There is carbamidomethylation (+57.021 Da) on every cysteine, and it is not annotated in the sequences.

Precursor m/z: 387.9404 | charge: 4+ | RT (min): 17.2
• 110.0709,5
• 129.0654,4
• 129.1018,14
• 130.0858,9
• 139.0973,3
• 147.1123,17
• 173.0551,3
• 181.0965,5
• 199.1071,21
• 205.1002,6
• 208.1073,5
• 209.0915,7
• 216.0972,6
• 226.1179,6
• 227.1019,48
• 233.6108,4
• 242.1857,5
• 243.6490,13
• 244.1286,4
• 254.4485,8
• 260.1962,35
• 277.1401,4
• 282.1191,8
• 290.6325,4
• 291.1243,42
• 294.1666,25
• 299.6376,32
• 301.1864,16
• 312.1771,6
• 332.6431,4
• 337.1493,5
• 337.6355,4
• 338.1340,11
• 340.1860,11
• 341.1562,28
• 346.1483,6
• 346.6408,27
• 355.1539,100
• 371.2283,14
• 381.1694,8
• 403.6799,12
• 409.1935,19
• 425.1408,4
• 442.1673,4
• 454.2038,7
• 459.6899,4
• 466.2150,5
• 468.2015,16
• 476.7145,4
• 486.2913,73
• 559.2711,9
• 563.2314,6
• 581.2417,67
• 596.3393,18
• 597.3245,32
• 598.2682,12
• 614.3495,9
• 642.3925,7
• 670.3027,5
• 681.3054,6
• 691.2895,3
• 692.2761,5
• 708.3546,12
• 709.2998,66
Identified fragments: y1 = 147.1123, y2 = 260.1962, y4 = 486.2913, y4²⁺ = 243.6490, y5 = 614.3495, b2 = 294.1666, b3 = 409.1935, b3²⁺ = 205.1002, b4 = 466.2150, b4²⁺ = 233.6108, b5 = 581.2417, b5²⁺ = 291.1243, b6 = 709.2998, b6²⁺ = 355.1539, b7²⁺ = 403.6799, b8²⁺ = 468.2015, y1-H2O = 129.1018, y1-NH3 = 130.0858, y2-H2O = 242.1857, y3-H2O = 371.2283, y5-H2O = 596.3393, y5-NH3 = 597.3245, b2-NH3 = 277.1401, b5-H2O = 563.2314, b5-H2O²⁺ = 282.1191, b6-H2O = 691.2895, b6-NH3 = 692.2761, b6-H2O²⁺ = 346.1483, b6-NH3²⁺ = 346.6408, b8-NH3²⁺ = 459.6899, a6 = 681.3054, N[+0.9840]G internal = 173.0551, PE-CO internal = 199.1071, PE-H2O internal = 209.0915, QP internal = 226.1179, PE internal = 227.1019, PEL internal = 340.1860, HN[+0.9840]GD internal = 425.1408, immonium H = 110.0709
Best hit: RHN[+0.9840]GDQPEQPELK - near certain, 99%
Modified residues: deamidation on N3; Matched intensity: 78%; Bonds covered: 10 of 12; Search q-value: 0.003; Protein match: Forkhead box protein K2 (FOXK2, Q01167); Organism: Homo sapiens; Observed mass: 1547.732 Da; Residues the ladder does not order: R1-H2, P10-E11

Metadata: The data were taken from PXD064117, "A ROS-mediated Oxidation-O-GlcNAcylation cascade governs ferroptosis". Sample organism: Homo sapiens. Experimental condition: material: immunoprecipitated FOXK2 protein; extract: FOXK2 immunoprecipitation, S-Trap digest. The peptides come from proteins digested with trypsin. Instrument: Orbitrap Fusion Lumos (fragmentation by HCD).